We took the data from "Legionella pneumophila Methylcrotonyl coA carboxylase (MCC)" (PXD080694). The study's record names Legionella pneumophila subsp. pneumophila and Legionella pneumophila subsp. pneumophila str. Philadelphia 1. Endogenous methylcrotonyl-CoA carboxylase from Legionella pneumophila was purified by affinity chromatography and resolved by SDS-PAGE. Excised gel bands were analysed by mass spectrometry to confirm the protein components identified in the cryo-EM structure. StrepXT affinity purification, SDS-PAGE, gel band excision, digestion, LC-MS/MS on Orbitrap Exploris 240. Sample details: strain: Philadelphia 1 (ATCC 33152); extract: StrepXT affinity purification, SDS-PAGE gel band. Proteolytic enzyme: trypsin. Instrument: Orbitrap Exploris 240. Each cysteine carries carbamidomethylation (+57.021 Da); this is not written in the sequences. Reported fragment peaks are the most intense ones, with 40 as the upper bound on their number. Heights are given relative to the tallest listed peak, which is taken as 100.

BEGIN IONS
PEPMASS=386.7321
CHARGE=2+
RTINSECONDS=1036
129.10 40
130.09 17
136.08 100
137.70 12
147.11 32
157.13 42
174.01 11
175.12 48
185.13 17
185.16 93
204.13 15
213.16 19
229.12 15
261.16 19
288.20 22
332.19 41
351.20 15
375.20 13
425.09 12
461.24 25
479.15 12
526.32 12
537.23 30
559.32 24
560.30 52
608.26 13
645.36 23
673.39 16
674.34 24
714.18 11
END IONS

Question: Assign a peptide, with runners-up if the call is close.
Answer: VIQLDGK, 0.95

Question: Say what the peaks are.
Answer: 129.10 is y1-18 | 130.09 is y1-17 | 147.11 is y1 | 185.16 is a2 | 204.13 is y2 | 213.16 is b2 | 560.30 is y5 | 673.39 is y6

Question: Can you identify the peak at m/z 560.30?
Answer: That's y5 at m/z 560.30, in other words the last 5 residues (QLDGK), charge 1+.

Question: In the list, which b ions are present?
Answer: b2.

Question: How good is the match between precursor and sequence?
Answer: Theory gives m/z 386.7318; the error is then +0.8 ppm.